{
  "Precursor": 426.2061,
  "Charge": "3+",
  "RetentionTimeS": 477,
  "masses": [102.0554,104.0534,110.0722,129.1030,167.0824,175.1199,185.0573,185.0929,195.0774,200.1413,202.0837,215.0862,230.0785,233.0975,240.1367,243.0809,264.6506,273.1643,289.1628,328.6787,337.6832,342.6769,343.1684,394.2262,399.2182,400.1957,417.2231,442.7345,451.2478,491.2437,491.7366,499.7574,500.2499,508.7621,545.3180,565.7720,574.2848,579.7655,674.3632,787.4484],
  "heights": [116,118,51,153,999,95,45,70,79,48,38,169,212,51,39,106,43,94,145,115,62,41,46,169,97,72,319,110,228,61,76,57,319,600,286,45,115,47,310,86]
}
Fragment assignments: y1 at 175.1199, y2 at 289.1628, y3 at 417.2231, y4 at 545.3180, y4^2 at 273.1643, y5 at 674.3632, y5^2 at 337.6832, y6 at 787.4484, y6^2 at 394.2262, y7^2 at 451.2478, y8^2 at 508.7621, y9^2 at 574.2848, y3-NH3 at 400.1957, y4-NH3^2 at 264.6506, y5-H2O^2 at 328.6787, y7-NH3^2 at 442.7345, y8-H2O^2 at 499.7574, y8-NH3^2 at 500.2499, y9-NH3^2 at 565.7720, b2-H2O at 243.0809, a1 at 102.0554, a2 at 233.0975, internal DN-CO at 202.0837, internal DN at 230.0785, Imm-M at 104.0534
Matches:
- EMDNLEKQNR	0.99
PTMs: none | Calculated mass: 1275.5877 Da | Mass error: +6.8 ppm | Share of listed intensity explained: 66% | Cleavages seen: 9 of 9 | Residues whose order the peaks leave open: none

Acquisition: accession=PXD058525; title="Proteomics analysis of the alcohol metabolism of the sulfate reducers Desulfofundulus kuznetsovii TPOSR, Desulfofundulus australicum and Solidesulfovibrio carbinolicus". Recorded for this sample: material: cells; genotype: wild type; treatment: electron donor: ethanol; dose: 20 mM; medium: sulfate basal medium with cobalt and vitamin B12; time: mid-exponential phase. Proteolysis: trypsin. The instrument in this experiment was Orbitrap Exploris 480; ions were fragmented by HCD.